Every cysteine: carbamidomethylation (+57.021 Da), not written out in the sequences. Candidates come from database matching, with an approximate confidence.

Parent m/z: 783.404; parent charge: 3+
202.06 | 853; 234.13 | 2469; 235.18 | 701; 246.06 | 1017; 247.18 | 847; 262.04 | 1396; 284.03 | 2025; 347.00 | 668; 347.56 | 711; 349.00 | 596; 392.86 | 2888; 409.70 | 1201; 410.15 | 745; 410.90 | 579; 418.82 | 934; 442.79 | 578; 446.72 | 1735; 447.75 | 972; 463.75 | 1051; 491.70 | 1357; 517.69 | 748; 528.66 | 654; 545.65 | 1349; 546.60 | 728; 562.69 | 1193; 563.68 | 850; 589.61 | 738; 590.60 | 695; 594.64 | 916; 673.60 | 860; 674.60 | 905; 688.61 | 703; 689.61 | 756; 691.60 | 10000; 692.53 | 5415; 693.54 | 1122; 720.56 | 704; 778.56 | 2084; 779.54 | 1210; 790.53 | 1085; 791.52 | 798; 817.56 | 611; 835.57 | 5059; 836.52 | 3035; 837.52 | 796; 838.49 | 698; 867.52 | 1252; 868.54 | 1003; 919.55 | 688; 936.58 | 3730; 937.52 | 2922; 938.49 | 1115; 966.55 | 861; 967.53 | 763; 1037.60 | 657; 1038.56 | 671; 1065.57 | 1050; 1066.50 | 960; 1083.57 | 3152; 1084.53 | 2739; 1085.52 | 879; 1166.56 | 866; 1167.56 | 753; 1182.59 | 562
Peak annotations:
y6+	691.60
y7+ +S	778.56
y8+ +G	835.57
y9+ +T	936.58
y10+ +F	1083.57
y11+ +V	1182.59
b6+	720.56
b7+ +F	867.52
b8+ +V	966.55
b9+ +A	1037.60
y8-H2O+	817.56
y9-NH3+	919.55
y6+ isotope	692.53
y7+ isotope	779.54
y8+ isotope	836.52
y10+ isotope	1084.53
Putative IDs: {"FLSQPFFVAEVFTGSPGQYVK": "very high, 99%"}
Modified residues: none; Formula: C114H162N24O30; Monoisotopic mass: 2347.1889 Da; Explained intensity: 46%; Protein: ATP synthase subunit beta (atpD, Q10Z38); Position in protein: 420-440; Organism: Trichodesmium erythraeum; Order taken from the database: F1-F6, P16-K21

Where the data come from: The biological material was derived from Trichodesmium erythraeum IMS101. Experimental condition: strain: IMS101. The proteins were cleaved with trypsin. MS/MS acquired on Orbitrap Fusion. Fragments were measured at unit resolution, so match them within 0.5 m/z.